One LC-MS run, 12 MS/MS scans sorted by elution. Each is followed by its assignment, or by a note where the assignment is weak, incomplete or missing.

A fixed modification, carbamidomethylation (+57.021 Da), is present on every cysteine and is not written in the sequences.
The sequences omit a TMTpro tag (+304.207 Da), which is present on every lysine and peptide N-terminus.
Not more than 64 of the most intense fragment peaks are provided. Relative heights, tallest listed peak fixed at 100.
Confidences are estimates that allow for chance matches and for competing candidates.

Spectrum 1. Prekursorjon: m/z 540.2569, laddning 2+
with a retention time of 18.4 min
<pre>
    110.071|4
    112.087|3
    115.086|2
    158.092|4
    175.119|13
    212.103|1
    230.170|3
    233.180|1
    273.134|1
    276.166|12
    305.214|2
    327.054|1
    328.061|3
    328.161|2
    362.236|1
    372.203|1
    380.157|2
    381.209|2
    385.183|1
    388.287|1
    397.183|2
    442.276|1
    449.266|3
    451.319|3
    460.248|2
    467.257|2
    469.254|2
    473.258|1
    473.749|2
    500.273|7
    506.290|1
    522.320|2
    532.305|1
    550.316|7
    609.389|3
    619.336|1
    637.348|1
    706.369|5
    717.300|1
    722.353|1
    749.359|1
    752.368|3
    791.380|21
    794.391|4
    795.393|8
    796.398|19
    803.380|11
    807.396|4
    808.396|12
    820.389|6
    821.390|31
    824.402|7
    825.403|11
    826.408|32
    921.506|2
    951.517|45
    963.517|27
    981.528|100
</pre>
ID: GSTSS(+79.97)TR
Posterior probability: 80%
Alternative assignments: GSTS(+79.97)STR - 5%
Precursor neutral mass: 1078.499 Da
Fragment matches for the leading candidate: {"y1": 175.119, "y2": 276.166, "b3": 550.316, "b5-H3PO4": 706.369, "y1-NH3": 158.092, "b2": 449.266, "imm. R-NH3": 112.087, "intact tag": 305.214, "a3": 522.320, "b4": 637.348, "b3-H2O": 532.305, "b1": 362.236, "b4-H2O": 619.336}

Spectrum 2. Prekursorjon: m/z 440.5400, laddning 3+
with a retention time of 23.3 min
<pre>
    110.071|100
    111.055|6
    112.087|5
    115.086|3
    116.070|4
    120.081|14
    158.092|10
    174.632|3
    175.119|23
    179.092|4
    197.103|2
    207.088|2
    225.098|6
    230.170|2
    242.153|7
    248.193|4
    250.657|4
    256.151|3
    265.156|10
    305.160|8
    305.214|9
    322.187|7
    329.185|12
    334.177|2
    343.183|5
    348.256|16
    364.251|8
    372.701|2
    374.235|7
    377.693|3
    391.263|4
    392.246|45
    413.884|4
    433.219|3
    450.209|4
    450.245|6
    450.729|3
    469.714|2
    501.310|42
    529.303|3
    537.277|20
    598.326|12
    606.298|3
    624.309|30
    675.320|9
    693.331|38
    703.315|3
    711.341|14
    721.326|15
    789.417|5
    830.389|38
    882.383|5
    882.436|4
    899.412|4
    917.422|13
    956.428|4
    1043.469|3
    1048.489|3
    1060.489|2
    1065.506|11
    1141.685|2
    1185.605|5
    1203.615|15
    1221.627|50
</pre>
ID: SHS(+79.97)SSQFR
Posterior probability: 98%
Mass error: -0.8 ppm | Matched intensity: 62% | Taxon: Rattus norvegicus | Precursor neutral mass: 1318.598 Da | Residues the ladder does not order: none
Fragment matches: {"imm. H": 110.071, "b1": 392.246, "a2": 501.310, "y6-H3PO4": 693.331, "y7-H3PO4": 830.389, "y5": 624.309, "y1": 175.119, "y4": 537.277, "imm. F": 120.081, "b3-H3PO4": 598.326, "b2++": 265.156, "y1-NH3": 158.092, "intact tag": 305.214, "a1": 364.251, "y2-NH3": 305.160, "y2": 322.187, "y3": 450.245, "b4-H3PO4++": 343.183, "imm. R-NH3": 112.087, "y3-NH3": 433.219, "b2": 529.303, "b2-H2O++": 256.151, "b6-H3PO4++": 450.729, "y5-H2O": 606.298}

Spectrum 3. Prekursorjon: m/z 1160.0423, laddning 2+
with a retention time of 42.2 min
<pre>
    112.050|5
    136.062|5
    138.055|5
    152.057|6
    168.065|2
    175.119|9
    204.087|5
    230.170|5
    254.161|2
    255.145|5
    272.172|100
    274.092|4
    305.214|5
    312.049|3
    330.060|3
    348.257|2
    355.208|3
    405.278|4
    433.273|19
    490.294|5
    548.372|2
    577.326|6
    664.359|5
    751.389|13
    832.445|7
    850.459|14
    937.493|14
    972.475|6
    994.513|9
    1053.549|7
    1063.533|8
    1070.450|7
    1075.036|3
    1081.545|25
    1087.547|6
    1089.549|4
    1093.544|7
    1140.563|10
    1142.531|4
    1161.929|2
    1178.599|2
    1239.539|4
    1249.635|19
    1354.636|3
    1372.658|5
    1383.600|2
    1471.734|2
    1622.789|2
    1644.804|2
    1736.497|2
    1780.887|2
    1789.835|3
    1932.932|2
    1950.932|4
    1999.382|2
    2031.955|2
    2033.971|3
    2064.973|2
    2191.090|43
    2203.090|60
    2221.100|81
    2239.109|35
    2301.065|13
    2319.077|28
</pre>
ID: QGSSSVSGSPAPSTSGTST(+79.97)PR
Posterior probability: 90%
Mass error: -0.5 ppm | Matched intensity: 49% | Taxon: Rattus norvegicus | Precursor neutral mass: 2318.070 Da | Residues the ladder does not order: P12-T19
Fragment matches: {"y2": 272.172, "parent": 2319.077, "b9": 1081.545, "b1": 433.273, "b11": 1249.635, "b7": 937.493, "b6": 850.459, "b5": 751.389, "y12-H3PO4": 1140.563, "b8": 994.513, "y1": 175.119, "b9-H2O": 1063.533, "b6-H2O": 832.445, "a9": 1053.549, "y10": 1070.450, "y10-H3PO4": 972.475, "b3": 577.326, "intact tag": 305.214, "b4": 664.359, "b2": 490.294, "y2-NH3": 255.145, "a1": 405.278, "y3-H3PO4": 355.208, "b10": 1178.599, "y2-H2O": 254.161}

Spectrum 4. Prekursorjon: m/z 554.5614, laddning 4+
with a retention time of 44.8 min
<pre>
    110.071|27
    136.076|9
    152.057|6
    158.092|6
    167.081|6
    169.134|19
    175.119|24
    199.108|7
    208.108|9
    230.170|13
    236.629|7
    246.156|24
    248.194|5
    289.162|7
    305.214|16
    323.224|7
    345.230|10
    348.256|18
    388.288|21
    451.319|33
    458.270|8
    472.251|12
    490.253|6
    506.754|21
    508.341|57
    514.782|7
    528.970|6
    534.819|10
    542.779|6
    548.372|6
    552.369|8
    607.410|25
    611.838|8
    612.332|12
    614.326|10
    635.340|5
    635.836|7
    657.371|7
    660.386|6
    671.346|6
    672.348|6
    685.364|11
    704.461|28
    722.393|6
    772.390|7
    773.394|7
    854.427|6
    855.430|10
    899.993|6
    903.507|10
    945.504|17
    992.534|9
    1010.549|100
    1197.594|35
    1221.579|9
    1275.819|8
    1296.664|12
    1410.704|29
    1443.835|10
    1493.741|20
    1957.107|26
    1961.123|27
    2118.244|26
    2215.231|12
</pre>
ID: KRAS(+79.97)LQASAAAPEAR
Posterior probability: 80%
Alternative assignments: KRASLQAS(+79.97)AAAPEAR - 10%
Taxon: Rattus norvegicus | Precursor neutral mass: 2214.216 Da
Fragment matches for the leading candidate: {"y2": 246.156, "y1": 175.119, "intact tag": 305.214, "y4": 472.251, "parent": 2215.231, "y7": 685.364, "b7": 1443.835, "y6": 614.326, "b6+++": 458.270, "b13+++": 657.371, "y4++": 236.629, "y8": 772.390, "y1-NH3": 158.092}

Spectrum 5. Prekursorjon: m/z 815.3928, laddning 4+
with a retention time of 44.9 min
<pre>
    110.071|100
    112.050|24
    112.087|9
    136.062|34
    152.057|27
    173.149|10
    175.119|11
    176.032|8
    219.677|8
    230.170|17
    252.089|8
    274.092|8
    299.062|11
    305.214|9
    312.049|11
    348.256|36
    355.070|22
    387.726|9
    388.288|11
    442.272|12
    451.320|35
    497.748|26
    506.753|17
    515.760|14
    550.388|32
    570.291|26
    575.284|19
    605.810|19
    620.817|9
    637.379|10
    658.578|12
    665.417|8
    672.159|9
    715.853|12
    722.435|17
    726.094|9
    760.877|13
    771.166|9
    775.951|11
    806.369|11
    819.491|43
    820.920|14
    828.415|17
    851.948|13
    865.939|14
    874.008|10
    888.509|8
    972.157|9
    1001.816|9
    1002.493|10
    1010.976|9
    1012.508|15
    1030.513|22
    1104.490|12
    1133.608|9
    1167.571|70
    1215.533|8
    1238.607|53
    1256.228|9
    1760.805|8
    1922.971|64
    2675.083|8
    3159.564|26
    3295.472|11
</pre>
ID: HQEETTHAPGQPLHCSTGS(+79.97)PGDVK
Posterior probability: 85%
Alternative assignments: HQEETTHAPGQPLHCS(+79.97)TGSPGDVK - 10%
Mass error: -0.0 ppm | Matched intensity: 53% | Precursor neutral mass: 3257.542 Da | Residues the ladder does not order: Q2-E4, P9-Q11, P12-L13, H14-S19
Fragment matches for the leading candidate: {"imm. H": 110.071, "b7": 1167.571, "y16-H3PO4": 1922.971, "b8": 1238.607, "y5": 819.491, "y1": 451.320, "y2": 550.388, "b6": 1030.513, "b7-H2O++": 575.284, "b6-H2O++": 506.753, "y4": 722.435, "b4": 828.415, "b6-H2O": 1012.508, "b13++": 865.939, "y13-H3PO4++": 820.920, "b6++": 515.760, "b11++": 760.877, "b1": 442.272, "y11-H3PO4++": 715.853, "intact tag": 305.214, "y9-H3PO4": 1133.608, "y16++": 1010.976, "y6-H3PO4": 888.509, "y3": 665.417}

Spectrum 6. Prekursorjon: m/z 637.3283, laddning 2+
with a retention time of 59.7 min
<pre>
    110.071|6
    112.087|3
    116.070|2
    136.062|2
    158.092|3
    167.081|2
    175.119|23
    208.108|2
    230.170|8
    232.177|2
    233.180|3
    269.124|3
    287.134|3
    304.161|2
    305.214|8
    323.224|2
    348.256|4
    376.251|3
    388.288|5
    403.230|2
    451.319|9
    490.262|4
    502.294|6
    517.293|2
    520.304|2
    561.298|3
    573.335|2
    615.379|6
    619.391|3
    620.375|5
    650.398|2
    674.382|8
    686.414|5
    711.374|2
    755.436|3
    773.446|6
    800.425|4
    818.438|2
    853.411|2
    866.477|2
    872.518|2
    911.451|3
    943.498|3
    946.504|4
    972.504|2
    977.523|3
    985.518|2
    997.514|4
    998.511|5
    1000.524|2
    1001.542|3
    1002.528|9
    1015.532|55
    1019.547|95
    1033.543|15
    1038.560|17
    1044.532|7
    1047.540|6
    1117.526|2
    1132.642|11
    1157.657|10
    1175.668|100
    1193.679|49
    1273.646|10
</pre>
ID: AGS(+79.97)LASVER
Posterior probability: 99%
Mass error: +1.6 ppm | Matched intensity: 18% | Taxon: Rattus norvegicus | Precursor neutral mass: 1272.642 Da | Residues the ladder does not order: G2-S3
Fragment matches: {"y1": 175.119, "parent": 1273.646, "intact tag": 305.214, "y6": 674.382, "b6-H3PO4": 773.446, "b3-H3PO4": 502.294, "b4-H3PO4": 615.379, "b5-H3PO4": 686.414, "y4": 490.262, "y8-H3PO4": 800.425, "a1": 348.256, "y2-NH3": 287.134, "b1": 376.251, "y5": 561.298, "y1-NH3": 158.092, "imm. R-NH3": 112.087, "b7-H3PO4": 872.518, "y3": 403.230, "y2": 304.161, "b6-H2O": 853.411}

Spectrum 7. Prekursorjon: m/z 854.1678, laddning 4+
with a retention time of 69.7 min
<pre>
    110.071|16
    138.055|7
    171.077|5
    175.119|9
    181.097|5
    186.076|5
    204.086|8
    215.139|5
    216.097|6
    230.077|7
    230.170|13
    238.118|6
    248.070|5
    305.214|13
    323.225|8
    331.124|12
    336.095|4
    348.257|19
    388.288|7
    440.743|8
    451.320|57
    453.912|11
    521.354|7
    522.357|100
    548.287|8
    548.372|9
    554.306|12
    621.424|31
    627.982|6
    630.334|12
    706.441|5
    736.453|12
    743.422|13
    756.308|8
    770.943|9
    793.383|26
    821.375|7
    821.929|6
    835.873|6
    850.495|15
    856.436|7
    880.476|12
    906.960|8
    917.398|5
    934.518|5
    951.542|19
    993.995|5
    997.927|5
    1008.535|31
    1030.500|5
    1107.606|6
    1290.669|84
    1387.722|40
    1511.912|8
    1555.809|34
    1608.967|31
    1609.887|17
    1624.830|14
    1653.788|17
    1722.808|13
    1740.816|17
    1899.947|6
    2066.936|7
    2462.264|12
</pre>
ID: GMHIHQVGGS(+79.97)PPASSTSSCSLTNDVAK
Posterior probability: 90%
Mass error: +0.6 ppm | Matched intensity: 65% | Taxon: Rattus norvegicus | Precursor neutral mass: 3412.642 Da | Residues the ladder does not order: G1-H3, G8-A13, S15-L21
Fragment matches: {"y2": 522.357, "b10-H3PO4": 1290.669, "y1": 451.320, "b11-H3PO4": 1387.722, "b13-H3PO4": 1555.809, "b6": 1008.535, "y3": 621.424, "y6": 951.542, "b14": 1740.816, "b13": 1653.788, "imm. H": 110.071, "y5": 850.495, "intact tag": 305.214, "b14-H2O": 1722.808, "b4": 743.422, "int(TND)": 331.124, "b3": 630.334, "b5": 880.476, "y4": 736.453, "b7++": 554.306, "b5++": 440.743, "int(ND)": 230.077, "int(TN)": 216.097, "b14-H3PO4++": 821.929, "b7": 1107.606, "int(SC)": 248.070, "y6-NH3": 934.518, "int(LT)": 215.139}

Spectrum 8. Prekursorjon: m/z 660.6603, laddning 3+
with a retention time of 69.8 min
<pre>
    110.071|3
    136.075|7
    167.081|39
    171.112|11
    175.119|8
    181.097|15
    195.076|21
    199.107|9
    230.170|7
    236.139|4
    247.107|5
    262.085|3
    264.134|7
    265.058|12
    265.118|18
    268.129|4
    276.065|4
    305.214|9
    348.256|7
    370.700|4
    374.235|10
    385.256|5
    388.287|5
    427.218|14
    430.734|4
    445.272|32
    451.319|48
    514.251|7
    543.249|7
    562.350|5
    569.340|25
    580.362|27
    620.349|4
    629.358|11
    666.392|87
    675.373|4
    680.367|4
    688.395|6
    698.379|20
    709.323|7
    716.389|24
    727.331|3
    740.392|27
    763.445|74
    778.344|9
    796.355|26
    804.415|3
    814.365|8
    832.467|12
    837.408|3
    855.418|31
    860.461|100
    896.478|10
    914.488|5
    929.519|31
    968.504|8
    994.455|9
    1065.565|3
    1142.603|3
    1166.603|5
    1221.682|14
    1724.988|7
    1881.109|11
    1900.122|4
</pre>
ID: S(+79.97)APSSPTLDCEK
Posterior probability: 99%
Mass error: +1.1 ppm | Matched intensity: 33% | Taxon: Rattus norvegicus | Precursor neutral mass: 1978.959 Da | Residues the ladder does not order: S1-A2, P3-S4, P6-T7
Fragment matches: {"y1": 451.319, "b2-H3PO4": 445.272, "y4": 855.418, "y2": 580.362, "y3": 740.392, "b5-H2O": 796.355, "b5-H3PO4": 716.389, "int(PTLD)": 427.218, "b4-H3PO4": 629.358, "intact tag": 305.214, "b7-H2O": 994.455, "y5": 968.504, "b5": 814.365, "b4-H2O": 709.323, "b2": 543.249, "y7": 1166.603, "b7-H3PO4": 914.488, "y2-H2O": 562.350, "y3++": 370.700, "b4": 727.331, "b9-H3PO4": 1142.603, "y4-H2O": 837.408}

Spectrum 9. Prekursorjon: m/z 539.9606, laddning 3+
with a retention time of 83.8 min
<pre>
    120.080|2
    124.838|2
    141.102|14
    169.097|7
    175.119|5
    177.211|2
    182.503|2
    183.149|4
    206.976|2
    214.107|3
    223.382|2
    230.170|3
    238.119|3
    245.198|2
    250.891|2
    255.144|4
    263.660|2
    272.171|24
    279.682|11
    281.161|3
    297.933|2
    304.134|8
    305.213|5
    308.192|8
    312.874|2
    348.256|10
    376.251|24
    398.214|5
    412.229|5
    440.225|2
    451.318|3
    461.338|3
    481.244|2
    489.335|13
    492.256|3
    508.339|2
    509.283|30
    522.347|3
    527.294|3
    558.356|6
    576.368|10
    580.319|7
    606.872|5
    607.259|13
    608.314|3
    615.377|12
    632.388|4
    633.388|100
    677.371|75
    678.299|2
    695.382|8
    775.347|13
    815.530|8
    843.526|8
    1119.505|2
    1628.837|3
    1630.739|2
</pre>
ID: AISGPLPAPAS(+79.97)PR
Posterior probability: 99%
Mass error: -0.8 ppm | Matched intensity: 79% | Taxon: Rattus norvegicus | Precursor neutral mass: 1616.860 Da | Residues the ladder does not order: P5-L6, P9-S11
Fragment matches: {"b4": 633.388, "y7-H3PO4": 677.371, "y5-H3PO4": 509.283, "b1": 376.251, "y2": 272.171, "int(PA-CO)": 141.102, "y5": 607.259, "b2": 489.335, "y7": 775.347, "b4-H2O": 615.377, "b3": 576.368, "a1": 348.256, "a6": 815.530, "b6": 843.526, "y5++": 304.134, "int(PA)": 169.097, "y6-H3PO4": 580.319, "b3-H2O": 558.356, "y1": 175.119, "intact tag": 305.213, "y4-H3PO4": 412.229, "y2-NH3": 255.144, "a2": 461.338, "y6": 678.299}

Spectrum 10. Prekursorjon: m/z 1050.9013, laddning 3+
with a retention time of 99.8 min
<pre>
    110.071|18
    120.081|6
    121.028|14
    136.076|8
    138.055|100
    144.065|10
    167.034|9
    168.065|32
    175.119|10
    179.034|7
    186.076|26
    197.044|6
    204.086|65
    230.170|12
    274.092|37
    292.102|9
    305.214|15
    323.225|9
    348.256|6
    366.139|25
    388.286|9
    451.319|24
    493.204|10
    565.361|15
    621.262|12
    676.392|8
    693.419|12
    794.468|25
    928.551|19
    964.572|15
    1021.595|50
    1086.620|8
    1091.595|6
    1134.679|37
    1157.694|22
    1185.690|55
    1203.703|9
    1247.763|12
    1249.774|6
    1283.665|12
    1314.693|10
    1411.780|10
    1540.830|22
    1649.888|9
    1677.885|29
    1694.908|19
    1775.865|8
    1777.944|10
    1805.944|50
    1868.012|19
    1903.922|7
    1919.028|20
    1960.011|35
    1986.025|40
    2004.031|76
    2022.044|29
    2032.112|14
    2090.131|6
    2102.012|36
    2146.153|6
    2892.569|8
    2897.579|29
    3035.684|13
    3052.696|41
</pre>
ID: RGLS(+79.97)LDSAVPEEHQILGGLTQNK
Posterior probability: 80%
Alternative assignments: RGLSLDS(+79.97)AVPEEHQILGGLTQNK - 15%
Taxon: Rattus norvegicus | Precursor neutral mass: 3149.682 Da
Fragment matches for the leading candidate: {"b9-H3PO4": 1185.690, "y7": 1021.595, "b14-H3PO4": 1805.944, "y8": 1134.679, "b13-H3PO4": 1677.885, "y4": 794.468, "y1": 451.319, "b12-H3PO4": 1540.830, "b15-H3PO4": 1919.028, "b6-H3PO4": 928.551, "y14": 1868.012, "imm. H": 110.071, "intact tag": 305.214, "y6": 964.572, "y2": 565.361, "b16-H3PO4": 2032.112, "y3": 693.419, "y9": 1247.763, "int(PEEHQ)": 621.262, "b9": 1283.665, "b11-H3PO4": 1411.780, "int(PEEH)": 493.204, "b8-H3PO4": 1086.620, "b13": 1775.865, "y3-NH3": 676.392, "b14": 1903.922, "b18-H3PO4": 2146.153}

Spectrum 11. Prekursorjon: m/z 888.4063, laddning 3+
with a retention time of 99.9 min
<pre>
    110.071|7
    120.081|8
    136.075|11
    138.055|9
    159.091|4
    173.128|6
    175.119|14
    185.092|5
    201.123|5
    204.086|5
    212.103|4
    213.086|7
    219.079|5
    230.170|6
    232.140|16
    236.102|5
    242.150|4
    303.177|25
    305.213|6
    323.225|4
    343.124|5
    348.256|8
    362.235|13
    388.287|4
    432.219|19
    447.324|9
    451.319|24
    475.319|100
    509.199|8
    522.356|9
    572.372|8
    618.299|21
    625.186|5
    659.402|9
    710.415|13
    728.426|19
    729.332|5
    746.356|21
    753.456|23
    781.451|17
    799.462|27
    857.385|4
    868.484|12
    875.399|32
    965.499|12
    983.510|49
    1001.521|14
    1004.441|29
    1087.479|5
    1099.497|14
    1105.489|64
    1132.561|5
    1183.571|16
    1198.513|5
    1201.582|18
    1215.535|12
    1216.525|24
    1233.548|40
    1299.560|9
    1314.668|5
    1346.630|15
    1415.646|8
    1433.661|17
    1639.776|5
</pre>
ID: GLPSS(+79.97)ASDMSLQTEEQWEAGR
Posterior probability: 80%
Alternative assignments: GLPSSAS(+79.97)DMSLQTEEQWEAGR - 15%
Taxon: Rattus norvegicus | Precursor neutral mass: 2662.197 Da
Fragment matches for the leading candidate: {"b2": 475.319, "y9": 1105.489, "y10": 1233.548, "y7": 875.399, "y8": 1004.441, "b6-H3PO4": 799.462, "y3": 303.177, "y10-NH3": 1216.525, "y5": 618.299, "y6": 746.356, "b5-H3PO4": 728.426, "y4": 432.219, "y12": 1433.661, "y2": 232.140, "y11": 1346.630, "y1": 175.119, "b8": 1099.497, "b8-H3PO4": 1001.521, "b1": 362.235, "y10-H2O": 1215.535, "a2": 447.324, "b4": 659.402, "b10-H2O": 1299.560, "y12-H2O": 1415.646, "b3": 572.372, "int(SL-CO)": 173.128, "intact tag": 305.213, "y6-NH3": 729.332, "y9-H2O": 1087.479, "int(SL)": 201.123, "int(PSS(+79.97)ASD)": 625.186, "b9-H3PO4": 1132.561, "int(MS)": 219.079, "int(PS)": 185.092, "y7-H2O": 857.385, "int(LQ)": 242.150, "imm. W": 159.091}

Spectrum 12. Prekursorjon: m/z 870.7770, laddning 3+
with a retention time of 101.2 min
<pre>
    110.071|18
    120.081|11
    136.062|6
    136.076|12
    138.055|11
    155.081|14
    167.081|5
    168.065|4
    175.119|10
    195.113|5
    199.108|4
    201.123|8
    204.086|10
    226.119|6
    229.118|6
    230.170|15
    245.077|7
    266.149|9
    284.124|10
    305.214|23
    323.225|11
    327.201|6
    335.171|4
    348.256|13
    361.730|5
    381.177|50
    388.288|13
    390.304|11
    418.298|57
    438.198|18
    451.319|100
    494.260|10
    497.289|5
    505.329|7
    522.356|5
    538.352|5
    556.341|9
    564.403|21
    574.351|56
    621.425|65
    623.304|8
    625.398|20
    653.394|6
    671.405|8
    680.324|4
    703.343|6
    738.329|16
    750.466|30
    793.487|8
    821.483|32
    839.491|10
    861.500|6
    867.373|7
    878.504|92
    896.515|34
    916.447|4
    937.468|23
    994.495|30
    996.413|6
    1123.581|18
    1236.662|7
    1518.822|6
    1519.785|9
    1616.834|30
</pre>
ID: ISS(+79.97)PPAGPPADLEDEEGLK
Posterior probability: 99%
Mass error: -1.2 ppm | Matched intensity: 63% | Taxon: Rattus norvegicus | Precursor neutral mass: 2609.309 Da | Residues the ladder does not order: S3-A6, P9-D11, E13-E15
Fragment matches: {"y1": 451.319, "y3": 621.425, "b1": 418.298, "b3-H3PO4": 574.351, "int(PPAD)": 381.177, "b7-H3PO4": 896.515, "y4": 750.466, "y12": 1616.834, "b7": 994.495, "b6": 937.468, "intact tag": 305.214, "y2": 564.403, "y7": 1123.581, "int(GP)": 155.081, "a1": 390.304, "b6-H3PO4": 839.491, "int(PPADL)": 494.260, "int(PAD)": 284.124, "y11": 1519.785, "int(PPA)": 266.149, "b4-H3PO4": 671.405, "int(DL-CO)": 201.123, "int(PPADLE)": 623.304, "b2": 505.329, "y8": 1236.662, "int(ED)": 245.077, "b13-H3PO4": 1518.822, "int(DL)": 229.118, "y5-H2O": 861.500, "int(PAG)": 226.119, "int(PP)": 195.113}

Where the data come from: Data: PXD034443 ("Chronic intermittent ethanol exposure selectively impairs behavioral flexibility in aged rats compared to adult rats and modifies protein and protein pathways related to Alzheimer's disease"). Organism: Rattus norvegicus. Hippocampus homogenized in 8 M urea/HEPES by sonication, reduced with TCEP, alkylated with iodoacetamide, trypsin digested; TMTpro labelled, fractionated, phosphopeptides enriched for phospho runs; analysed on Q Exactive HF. The protein sample was treated with trypsin for digestion. The spectra were recorded on Q Exactive HF.